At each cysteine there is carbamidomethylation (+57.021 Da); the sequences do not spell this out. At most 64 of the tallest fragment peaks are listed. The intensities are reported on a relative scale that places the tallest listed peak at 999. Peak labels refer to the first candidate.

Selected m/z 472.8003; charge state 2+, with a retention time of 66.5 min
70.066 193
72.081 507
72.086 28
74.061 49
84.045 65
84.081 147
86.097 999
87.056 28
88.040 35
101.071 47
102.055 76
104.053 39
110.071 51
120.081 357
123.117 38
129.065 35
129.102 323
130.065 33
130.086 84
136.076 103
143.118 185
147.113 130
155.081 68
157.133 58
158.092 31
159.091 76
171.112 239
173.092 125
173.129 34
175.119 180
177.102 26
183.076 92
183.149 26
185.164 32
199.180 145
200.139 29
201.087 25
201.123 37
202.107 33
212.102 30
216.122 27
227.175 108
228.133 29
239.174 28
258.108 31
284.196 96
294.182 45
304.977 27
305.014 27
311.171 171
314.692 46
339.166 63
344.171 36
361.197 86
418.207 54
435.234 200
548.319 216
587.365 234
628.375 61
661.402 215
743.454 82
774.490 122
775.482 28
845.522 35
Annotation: 70.07: P immonium, 72.08: V immonium, 86.10: L/I immonium, 136.08: Y immonium, 143.12: a2, 158.09: y1-NH3, 171.11: b2, 175.12: y1, 199.18: int II-CO, 227.18: int II, 284.20: b3, 418.21: y3-NH3, 435.23: y3, 548.32: y4, 661.40: y5, 774.49: y6, 845.52: y7
Putative peptide: VAIIIPYR 99%
Calculated monoisotopic mass: 943.5855 Da | Precursor error: +0.6 ppm | Explained intensity: 53% | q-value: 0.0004 | Precursor neutral mass: 943.586 Da

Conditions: The digesting enzyme was trypsin. Setup: Q Exactive HF-X, HCD.